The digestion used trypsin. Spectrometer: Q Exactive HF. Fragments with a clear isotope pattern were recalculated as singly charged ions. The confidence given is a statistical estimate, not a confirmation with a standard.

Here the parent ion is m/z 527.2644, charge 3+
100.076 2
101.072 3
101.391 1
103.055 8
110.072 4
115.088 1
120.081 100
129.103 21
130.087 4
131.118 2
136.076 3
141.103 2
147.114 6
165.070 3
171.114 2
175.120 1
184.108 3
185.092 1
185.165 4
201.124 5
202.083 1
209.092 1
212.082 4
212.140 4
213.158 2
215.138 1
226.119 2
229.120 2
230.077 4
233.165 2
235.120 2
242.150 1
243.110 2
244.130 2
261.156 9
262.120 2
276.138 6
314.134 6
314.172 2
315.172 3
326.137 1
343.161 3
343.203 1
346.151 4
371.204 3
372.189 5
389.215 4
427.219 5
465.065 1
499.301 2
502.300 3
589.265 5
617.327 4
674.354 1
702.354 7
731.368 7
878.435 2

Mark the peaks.
imm(Q) = 101.072 | imm(F) = 120.081 | y(1)-H2O = 129.103 | y(1)-NH3 = 130.087 | y(1) = 147.114 | int. DL-CO = 201.124 | int. ND-CO = 202.083 | b(2)-CH4SO = 212.140 | int. DL = 229.120 | int. ND = 230.077 | int. LQ = 242.150 | int. QN = 243.110 | y(2)-NH3 = 244.130 | y(2) = 261.156 | int. FN = 262.120 | b(2) = 276.138 | int. PTD = 314.134 | b(6)-NH3^2+ = 343.161 | y(3)-H2O = 371.204 | y(3)-NH3 = 372.189 | y(3) = 389.215 | int. PTDL = 427.219 | y(4) = 502.300 | b(5) = 589.265 | y(5) = 617.327 | a(6) = 674.354 | b(6) = 702.354 | y(6) = 731.368 | y(7) = 878.435

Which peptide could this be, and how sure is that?
M[+15.9949]KPTDLFNDLQNK, high